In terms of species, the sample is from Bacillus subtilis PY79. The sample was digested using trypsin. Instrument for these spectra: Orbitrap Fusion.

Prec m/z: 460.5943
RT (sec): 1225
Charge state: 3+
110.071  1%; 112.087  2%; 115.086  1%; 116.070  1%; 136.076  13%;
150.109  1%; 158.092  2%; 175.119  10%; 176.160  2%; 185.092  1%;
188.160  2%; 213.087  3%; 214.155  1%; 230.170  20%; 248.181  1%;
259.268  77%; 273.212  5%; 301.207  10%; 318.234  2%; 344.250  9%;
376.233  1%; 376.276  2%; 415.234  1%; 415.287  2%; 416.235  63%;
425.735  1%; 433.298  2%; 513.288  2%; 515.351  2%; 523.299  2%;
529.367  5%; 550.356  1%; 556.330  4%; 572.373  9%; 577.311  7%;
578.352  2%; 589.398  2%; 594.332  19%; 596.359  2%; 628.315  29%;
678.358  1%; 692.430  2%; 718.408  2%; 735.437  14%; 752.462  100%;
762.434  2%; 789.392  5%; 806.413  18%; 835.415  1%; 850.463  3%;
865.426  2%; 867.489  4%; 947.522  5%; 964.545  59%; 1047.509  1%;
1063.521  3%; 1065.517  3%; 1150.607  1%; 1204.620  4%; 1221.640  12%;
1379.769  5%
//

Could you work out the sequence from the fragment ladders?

The neutral mass of the precursor (m/z 460.5943, 3+) is 1378.761 Da.

y series, C-terminal residue first, counted from water plus a proton (19.018):
y1 175.119: +156.101 = R
y3 589.398: +414.279 = a gap that could be G + K(+229.16)
y4 752.462: +163.064 = Y
y5 867.489: +115.027 = D
y6 964.545: +97.056 = P
What remains between the final y ion and the whole peptide (MH+)? 415.22 = a gap that could be W, or A + D, or E + G, after taking off the terminal +229.16

Reading the b ions from the N-terminus, with a proton (1.007) as the start:
b1 301.207: +300.200 = A with the terminal +229.16
b2 416.235: +115.028 = D
b3 513.288: +97.053 = P
b4 628.315: +115.027 = D

Result: [TMT6plex]-ADPDY<414.279>R, incomplete where a mass is shown.

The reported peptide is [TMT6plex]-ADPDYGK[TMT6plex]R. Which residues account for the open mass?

- GK[TMT6plex]: calculated 414.279, observed 414.279
Whole peptide: calculated 1378.761 Da, measured 1378.761.

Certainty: firm
Assignments: 112.087 is imm. R-NH3, 136.076 is imm. Y, 158.092 is y1-NH3, 175.119 is y1, 185.092 is int DP-CO, 213.087 is int DP, 230.170 is cleaved tag, 273.212 is a1, 301.207 is b1, 415.287 is int GK[TMT6plex], 416.235 is b2, 425.735 is y5-NH3^2, 513.288 is b3, 515.351 is y2-NH3, 572.373 is y3-NH3, 578.352 is int YGK[TMT6plex], 589.398 is y3, 594.332 is b7-H2O^2, 628.315 is b4, 735.437 is y4-NH3, 752.462 is y4, 850.463 is y5-NH3, 867.489 is y5, 947.522 is y6-NH3, 964.545 is y6, 1379.769 is precursor